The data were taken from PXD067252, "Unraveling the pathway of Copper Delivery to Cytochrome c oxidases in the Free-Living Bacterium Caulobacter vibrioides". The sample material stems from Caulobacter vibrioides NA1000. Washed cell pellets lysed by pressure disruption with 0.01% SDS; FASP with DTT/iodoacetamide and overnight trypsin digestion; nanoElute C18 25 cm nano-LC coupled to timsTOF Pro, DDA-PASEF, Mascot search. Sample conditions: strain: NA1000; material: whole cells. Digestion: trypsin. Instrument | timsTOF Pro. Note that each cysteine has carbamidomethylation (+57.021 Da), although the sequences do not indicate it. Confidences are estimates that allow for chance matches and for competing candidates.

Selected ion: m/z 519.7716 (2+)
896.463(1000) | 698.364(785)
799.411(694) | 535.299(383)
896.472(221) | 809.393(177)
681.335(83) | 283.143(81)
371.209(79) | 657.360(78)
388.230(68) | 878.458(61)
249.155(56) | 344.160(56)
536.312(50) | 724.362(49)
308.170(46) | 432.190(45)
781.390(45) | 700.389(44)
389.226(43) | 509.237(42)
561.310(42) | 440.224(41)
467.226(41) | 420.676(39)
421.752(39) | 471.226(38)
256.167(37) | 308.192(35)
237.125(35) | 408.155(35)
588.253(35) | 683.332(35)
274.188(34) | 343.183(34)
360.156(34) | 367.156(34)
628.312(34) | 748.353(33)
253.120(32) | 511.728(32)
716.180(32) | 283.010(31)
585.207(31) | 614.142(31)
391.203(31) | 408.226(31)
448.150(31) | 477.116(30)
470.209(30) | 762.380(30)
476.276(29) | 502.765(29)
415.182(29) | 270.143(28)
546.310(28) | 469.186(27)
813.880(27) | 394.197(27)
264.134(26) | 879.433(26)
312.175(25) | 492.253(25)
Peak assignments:
mz,ion
274.188,y2 +VR
388.230,y3 +N
535.299,y4 +F
698.364,y5 +Y
799.411,y6 +T
896.463,y7 +P
681.335,y5-NH3
391.203,y6-H2O²⁺
878.458,y7-H2O
879.433,y7-NH3
440.224,y7-NH3²⁺
270.143,internal APT
509.237,internal PTYF
Matches:
- AAPTYFNVR, probability 99%
Modifications: none | Mass error: -0.8 ppm | Share of listed intensity explained: 59% | Backbone bonds with an ion: 6 of 8 | Measured neutral mass: 1037.529 Da